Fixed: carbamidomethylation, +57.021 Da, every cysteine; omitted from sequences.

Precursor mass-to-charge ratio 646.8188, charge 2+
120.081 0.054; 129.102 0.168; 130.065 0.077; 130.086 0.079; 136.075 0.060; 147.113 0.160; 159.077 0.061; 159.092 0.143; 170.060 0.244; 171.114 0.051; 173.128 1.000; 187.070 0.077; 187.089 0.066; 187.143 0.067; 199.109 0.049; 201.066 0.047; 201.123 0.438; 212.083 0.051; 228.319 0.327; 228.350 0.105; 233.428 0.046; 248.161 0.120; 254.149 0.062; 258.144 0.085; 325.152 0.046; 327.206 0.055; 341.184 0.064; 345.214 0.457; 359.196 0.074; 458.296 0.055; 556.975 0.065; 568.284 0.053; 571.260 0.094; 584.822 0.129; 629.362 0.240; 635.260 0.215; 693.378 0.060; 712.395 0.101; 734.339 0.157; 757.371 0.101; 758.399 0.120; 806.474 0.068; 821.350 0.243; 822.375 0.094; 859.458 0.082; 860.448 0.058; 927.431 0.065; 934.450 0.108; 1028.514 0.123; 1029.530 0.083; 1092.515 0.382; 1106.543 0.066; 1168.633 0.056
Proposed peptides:
- TVGTLSVGM(+15.99)GHAF, high
Modifications: oxidation on M9
Monoisotopic mass: 1291.6231 Da
Error: -0.0 ppm
Backbone bonds with an ion: 6 of 12
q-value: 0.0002
Protein match: Porin (porB_2, A0AAX2J0L4)
Observed mass: 1291.623 Da
Peaks accounted for:
120.081 0.054 imm(F); 129.102 0.168 unassigned; 130.065 0.077 unassigned; 130.086 0.079 unassigned; 136.075 0.060 unassigned; 147.113 0.160 unassigned; 159.077 0.061 unassigned; 159.092 0.143 unassigned; 170.060 0.244 unassigned; 171.114 0.051 unassigned; 173.128 1.000 a2; 187.070 0.077 unassigned; 187.089 0.066 unassigned; 187.143 0.067 unassigned; 199.109 0.049 unassigned; 201.066 0.047 unassigned; 201.123 0.438 b2; 212.083 0.051 unassigned; 228.319 0.327 unassigned; 228.350 0.105 unassigned; 233.428 0.046 unassigned; 248.161 0.120 unassigned; 254.149 0.062 unassigned; 258.144 0.085 b3; 325.152 0.046 unassigned; 327.206 0.055 unassigned; 341.184 0.064 b4-H2O; 345.214 0.457 unassigned; 359.196 0.074 b4; 458.296 0.055 unassigned; 556.975 0.065 unassigned; 568.284 0.053 unassigned; 571.260 0.094 y6-CH4SO; 584.822 0.129 unassigned; 629.362 0.240 unassigned; 635.260 0.215 y6; 693.378 0.060 unassigned; 712.395 0.101 unassigned; 734.339 0.157 y7; 757.371 0.101 unassigned; 758.399 0.120 unassigned; 806.474 0.068 unassigned; 821.350 0.243 y8; 822.375 0.094 unassigned; 859.458 0.082 unassigned; 860.448 0.058 unassigned; 927.431 0.065 unassigned; 934.450 0.108 y9; 1028.514 0.123 y11-CH4SO; 1029.530 0.083 unassigned; 1092.515 0.382 y11; 1106.543 0.066 unassigned; 1168.633 0.056 unassigned

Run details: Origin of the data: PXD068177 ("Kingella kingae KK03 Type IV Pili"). The sample comes from Kingella kingae PYKK081. Conditions of this sample: strain: KK03; genotype: wild type; material: purified type IV pili; medium: chocolate agar. Digestion of the proteins employed trypsin. Recorded on Orbitrap Exploris 480.